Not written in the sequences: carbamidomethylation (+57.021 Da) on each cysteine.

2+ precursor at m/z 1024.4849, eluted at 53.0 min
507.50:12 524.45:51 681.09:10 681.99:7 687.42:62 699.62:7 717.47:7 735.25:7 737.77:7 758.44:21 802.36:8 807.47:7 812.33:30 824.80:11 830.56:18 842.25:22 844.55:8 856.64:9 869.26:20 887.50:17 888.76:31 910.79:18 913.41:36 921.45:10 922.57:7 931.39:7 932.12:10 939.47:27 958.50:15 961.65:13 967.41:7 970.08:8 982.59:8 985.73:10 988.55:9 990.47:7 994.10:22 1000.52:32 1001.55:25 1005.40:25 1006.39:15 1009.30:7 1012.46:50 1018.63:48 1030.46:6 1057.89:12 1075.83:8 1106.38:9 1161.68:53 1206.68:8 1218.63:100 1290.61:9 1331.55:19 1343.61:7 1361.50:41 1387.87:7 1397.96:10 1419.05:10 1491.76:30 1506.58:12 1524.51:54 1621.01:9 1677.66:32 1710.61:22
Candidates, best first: {"AVTVGECLGE(me)PYAYWYR": 0.90}
PTMs: methylation on E10 | Formula: C95H134N22O27S | Theoretical neutral mass: 2046.9509 Da | Precursor mass error: +2.1 ppm | Bond coverage: 14 of 16 | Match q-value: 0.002
Matched peaks: 524.45 [y3] | 687.42 [y4] | 699.62 [b7-H2O] | 717.47 [b7] | 758.44 [y5] | 830.56 [b8] | 887.50 [b9] | 888.76 [y14++] | 921.45 [y6] | 939.47 [y15++] | 1000.52 [y7-H2O] | 1012.46 [b10-H2O] | 1018.63 [y7] | 1030.46 [b10] | 1161.68 [y8] | 1218.63 [y9] | 1290.61 [b12] | 1331.55 [y10] | 1343.61 [b13-H2O] | 1361.50 [b13] | 1491.76 [y11] | 1621.01 [y12] | 1677.66 [y13] | 1710.61 [b15]

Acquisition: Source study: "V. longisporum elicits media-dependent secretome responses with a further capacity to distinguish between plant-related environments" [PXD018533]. Taxon: Verticillium longisporum. Sample conditions: strain: Vl43; material: culture supernatant (exoproteome); medium: simulated xylem medium; time: 4 days in test medium after 4 days pre-culture. The protease used was trypsin. Precursors were fragmented using CID; instrument: LTQ Orbitrap Velos. MS2 resolution: low (0.5 m/z tolerance).